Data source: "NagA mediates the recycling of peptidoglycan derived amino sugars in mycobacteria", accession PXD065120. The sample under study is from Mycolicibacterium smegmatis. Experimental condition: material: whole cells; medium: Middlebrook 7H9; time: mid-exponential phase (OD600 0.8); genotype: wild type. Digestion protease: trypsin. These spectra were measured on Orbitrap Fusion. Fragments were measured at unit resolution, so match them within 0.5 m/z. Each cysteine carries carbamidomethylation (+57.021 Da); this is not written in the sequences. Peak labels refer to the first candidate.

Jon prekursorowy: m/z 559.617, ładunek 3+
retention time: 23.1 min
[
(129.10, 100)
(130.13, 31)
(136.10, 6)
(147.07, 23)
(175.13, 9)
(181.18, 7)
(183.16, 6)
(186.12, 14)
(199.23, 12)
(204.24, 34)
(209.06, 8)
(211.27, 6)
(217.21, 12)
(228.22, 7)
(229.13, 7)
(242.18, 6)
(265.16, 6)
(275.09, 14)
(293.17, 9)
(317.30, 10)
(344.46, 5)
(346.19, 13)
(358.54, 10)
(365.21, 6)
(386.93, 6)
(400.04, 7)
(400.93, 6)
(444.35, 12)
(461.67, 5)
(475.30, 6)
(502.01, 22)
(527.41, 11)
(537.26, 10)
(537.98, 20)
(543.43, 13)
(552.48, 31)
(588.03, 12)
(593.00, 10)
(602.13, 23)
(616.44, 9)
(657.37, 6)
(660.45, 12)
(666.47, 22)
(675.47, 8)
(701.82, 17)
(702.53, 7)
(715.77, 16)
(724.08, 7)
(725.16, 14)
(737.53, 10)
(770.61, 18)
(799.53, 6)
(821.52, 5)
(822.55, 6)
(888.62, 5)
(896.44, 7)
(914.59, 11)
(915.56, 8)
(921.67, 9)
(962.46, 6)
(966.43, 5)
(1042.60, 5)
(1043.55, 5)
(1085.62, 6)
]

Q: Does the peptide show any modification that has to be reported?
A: None.

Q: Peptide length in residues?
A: Peptide length = 17 residues.

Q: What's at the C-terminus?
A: K, that is, lysine.

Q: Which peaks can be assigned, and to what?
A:
147.07  y1 +K
204.24  y2 +G
275.09  y3 +A
346.19  y4 +A
475.30  y5 +E
675.47  y7 +TV
962.46  y10 +GDD
770.61  y16++
209.06  b2 +HA
365.21  b3 +R
183.16  b3++
616.44  b6 +PPG
358.54  b7++ +V
502.01  b10++ +GDD
552.48  b11++ +T
602.13  b12++ +V
666.47  b13++ +E
701.82  b14++ +A
737.53  b15++ +A
129.10  y1-H2O
186.12  y2-H2O
543.43  b11-H2O++
593.00  b12-H2O++
181.18  a2

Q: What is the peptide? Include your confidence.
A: HARPPGVGDDTVEAAGK (confident, 99%)

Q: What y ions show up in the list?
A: y1, y2, y3, y4, y5, y7, y10 and y16.

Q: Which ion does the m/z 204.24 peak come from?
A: mz=204.24; ion=y2; description=the last 2 residues (GK), charge 1+

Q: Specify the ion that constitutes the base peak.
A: The annotation at m/z 129.10 is y1-H2O, which stands for the last residue (K), charge 1+ after loss of water.